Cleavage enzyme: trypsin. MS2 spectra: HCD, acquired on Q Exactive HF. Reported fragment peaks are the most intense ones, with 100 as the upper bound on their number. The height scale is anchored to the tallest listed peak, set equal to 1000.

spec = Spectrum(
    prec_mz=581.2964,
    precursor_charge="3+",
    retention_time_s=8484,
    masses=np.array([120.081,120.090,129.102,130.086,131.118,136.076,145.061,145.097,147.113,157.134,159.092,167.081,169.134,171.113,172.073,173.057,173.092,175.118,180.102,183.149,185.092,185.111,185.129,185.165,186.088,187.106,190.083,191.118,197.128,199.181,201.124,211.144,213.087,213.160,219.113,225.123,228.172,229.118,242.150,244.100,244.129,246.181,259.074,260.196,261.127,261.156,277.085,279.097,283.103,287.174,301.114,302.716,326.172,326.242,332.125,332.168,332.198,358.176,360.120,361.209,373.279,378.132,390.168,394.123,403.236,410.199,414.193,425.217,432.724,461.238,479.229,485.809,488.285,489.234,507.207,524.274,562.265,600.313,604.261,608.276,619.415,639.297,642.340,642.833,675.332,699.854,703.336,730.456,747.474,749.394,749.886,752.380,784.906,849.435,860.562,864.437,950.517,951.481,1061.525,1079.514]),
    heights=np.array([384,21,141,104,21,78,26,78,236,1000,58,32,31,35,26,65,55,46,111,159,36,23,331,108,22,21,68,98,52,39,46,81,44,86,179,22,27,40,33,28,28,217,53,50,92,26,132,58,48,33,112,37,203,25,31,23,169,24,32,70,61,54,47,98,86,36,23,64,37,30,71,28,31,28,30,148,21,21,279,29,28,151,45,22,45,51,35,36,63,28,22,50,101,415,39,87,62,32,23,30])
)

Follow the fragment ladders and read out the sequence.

Precursor m/z = 581.2964, charge = 3+, neutral mass = 1740.867 Da.

With water plus a proton (19.018) as the starting point, the y ladder from the C-terminus reads:
y1 147.113: +128.095 = K
y2 246.181: +99.068 = V
y3 361.209: +115.028 = D
y4 524.274: +163.065 = Y
y5 639.297: +115.023 = D
y6 752.380: +113.083 = L/I
y7 849.435: +97.055 = P
y9 1079.514: +230.079 = a gap, perhaps E + T
The last y ion falls 662.36 short of MH+, which corresponds to an unassigned stretch

From a start of one proton (1.007), the b ions read from the N-terminal end:
b2 185.129: +184.122 = a gap, perhaps A + L/I
b3 332.198: +147.069 = F
b4 403.236: +71.038 = A

From b 403.236, y 1079.514 and the neutral mass: 260.13 = a gap, perhaps L/I + M(+15.99), or P + Y

Putting the steps together: [184.122 Da]FA[260.13 Da][230.079 Da]PLDYDVK. This is not a full sequence. L is written for L/I.

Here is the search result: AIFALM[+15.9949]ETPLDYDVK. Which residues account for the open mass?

AI weighs 184.121, for the gap of 184.122.
LM[+15.9949] weighs 260.119, for the gap of 260.13.
ET weighs 230.090, for the gap of 230.079.
Its calculated mass is 1740.864 Da, and the precursor gives 1740.867.

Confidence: 99%
Identified fragments: 157.134 a2, 849.435 y7, 120.081 immonium F, 185.129 b2, 604.261 internal-PLDYD, 147.113 y1, 246.181 y2, 326.172 internal-PLD, 219.113 internal-FA, 332.198 b3, 183.149 internal-PL-CO, 639.297 y5, 524.274 y4, 129.102 y1-H2O, 277.085 internal-M[+15.9949]E, 130.086 y1-NH3, 394.123 internal-DYD, 191.118 internal-FA-CO, 261.127 internal-LM[+15.9949], 403.236 b4, 211.144 internal-PL, 136.076 immonium Y, 479.229 internal-FALM[+15.9949], 361.209 y3, 425.217 y7++, 279.097 internal-DY, 378.132 internal-M[+15.9949]ET, 259.074 internal-M[+15.9949]E-H2O, 752.380 y6, 390.168 internal-LM[+15.9949]E, 201.124 internal-LD-CO, 229.118 internal-LD, 360.120 internal-M[+15.9949]ET-H2O, 507.207 internal-LDYD, 1079.514 y9, 489.234 internal-PLDY, 228.172 y2-H2O, 1061.525 y9-H2O